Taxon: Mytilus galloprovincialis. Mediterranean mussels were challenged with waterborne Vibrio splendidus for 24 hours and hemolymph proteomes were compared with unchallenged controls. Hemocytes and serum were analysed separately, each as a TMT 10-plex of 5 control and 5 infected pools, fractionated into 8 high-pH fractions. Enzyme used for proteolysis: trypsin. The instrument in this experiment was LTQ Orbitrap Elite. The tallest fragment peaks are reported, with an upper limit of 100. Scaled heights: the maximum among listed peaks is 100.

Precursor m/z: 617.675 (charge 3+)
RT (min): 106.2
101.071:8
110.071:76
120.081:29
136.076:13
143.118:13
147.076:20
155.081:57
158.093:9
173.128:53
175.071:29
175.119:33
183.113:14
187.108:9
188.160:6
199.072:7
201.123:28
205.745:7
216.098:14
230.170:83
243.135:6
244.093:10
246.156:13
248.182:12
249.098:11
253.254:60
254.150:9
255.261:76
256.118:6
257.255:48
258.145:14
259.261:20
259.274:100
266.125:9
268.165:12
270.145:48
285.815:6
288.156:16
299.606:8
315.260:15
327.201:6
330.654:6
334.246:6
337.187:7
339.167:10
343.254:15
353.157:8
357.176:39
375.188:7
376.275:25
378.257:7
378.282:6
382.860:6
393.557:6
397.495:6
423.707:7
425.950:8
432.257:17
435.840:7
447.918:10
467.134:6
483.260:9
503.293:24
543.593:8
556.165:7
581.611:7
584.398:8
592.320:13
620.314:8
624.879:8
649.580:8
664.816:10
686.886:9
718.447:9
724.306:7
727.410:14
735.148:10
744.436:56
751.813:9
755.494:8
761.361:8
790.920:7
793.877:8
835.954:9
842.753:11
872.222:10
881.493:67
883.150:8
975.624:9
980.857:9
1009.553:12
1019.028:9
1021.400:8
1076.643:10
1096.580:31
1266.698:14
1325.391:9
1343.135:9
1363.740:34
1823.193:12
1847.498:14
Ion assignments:
101.071  Q immonium
110.071  H immonium
147.076  a2+
158.093  y1-NH3+
175.071  b2+
175.119  y1+
246.156  y2+
258.145  int GLS
268.165  int IPG
270.145  b3-H2O+
288.156  b3+
353.157  int SQH
357.176  b4-H2O+
375.188  b4+
432.257  y4+
483.260  int PGLSQ
503.293  y5+
620.314  int PGLSQH
727.410  y7-NH3+
744.436  y7+
881.493  y8+
1009.553  y9+
1096.580  y10+
1266.698  y12+
1363.740  y13+
Candidate peptides: {"SSISIPGLSQHQLASVAR": 0.99}
Modifications: none | Intensity explained: 35% | Bonds covered: 13 of 17 | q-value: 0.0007 | Protein match: Dynein heavy chain 1, cytosolic (MGAL_10B028898, A0A8B6BRE7) | Organism: Mytilus galloprovincialis | Observed mass: 1850.003 Da | Stretches of unproven order: G7-L8, Q12-L13, S15-V16